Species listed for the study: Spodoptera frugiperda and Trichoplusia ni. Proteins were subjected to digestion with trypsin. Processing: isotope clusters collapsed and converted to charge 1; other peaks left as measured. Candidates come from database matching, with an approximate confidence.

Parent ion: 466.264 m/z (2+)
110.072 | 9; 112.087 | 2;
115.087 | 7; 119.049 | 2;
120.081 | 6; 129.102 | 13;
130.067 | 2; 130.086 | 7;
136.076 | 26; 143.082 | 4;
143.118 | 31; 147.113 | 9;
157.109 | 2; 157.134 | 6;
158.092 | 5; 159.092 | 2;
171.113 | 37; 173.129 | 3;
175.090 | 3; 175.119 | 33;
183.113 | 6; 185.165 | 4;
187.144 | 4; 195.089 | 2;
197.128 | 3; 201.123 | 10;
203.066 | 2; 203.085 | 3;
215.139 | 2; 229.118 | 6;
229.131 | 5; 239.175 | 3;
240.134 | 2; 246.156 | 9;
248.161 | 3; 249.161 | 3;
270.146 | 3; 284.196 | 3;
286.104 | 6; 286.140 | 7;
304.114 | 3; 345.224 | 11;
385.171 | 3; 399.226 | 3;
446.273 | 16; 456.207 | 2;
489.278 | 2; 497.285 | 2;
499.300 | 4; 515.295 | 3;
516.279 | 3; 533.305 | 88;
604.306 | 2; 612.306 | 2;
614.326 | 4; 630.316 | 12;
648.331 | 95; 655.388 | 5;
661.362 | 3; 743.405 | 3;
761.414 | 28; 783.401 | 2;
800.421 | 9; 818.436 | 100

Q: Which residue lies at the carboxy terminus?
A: Arginine [R].

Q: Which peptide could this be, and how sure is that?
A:
- LGLDSTVAR	99%

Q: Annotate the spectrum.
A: y8 = 818.436 | y6 = 648.331 | y5 = 533.305 | b2 = 171.113 | y1 = 175.119 | a2 = 143.118 | y7 = 761.414 | y4 = 446.273 | y6-H2O = 630.316 | y3 = 345.224 | internal TV = 201.123 | y8-H2O = 800.421 | y2 = 246.156 | internal GLD = 286.140 | internal TV-H2O = 183.113 | internal LD = 229.118 | internal DST-H2O = 286.104 | y1-NH3 = 158.092 | y2-NH3 = 229.131 | y5-H2O = 515.295 | b4 = 399.226 | internal TV-CO = 173.129 | y5-NH3 = 516.279 | internal DST = 304.114 | b3 = 284.196 | y7-H2O = 743.405 | imm. R-NH3 = 112.087 | internal DS = 203.066 | y1-H2O = 157.109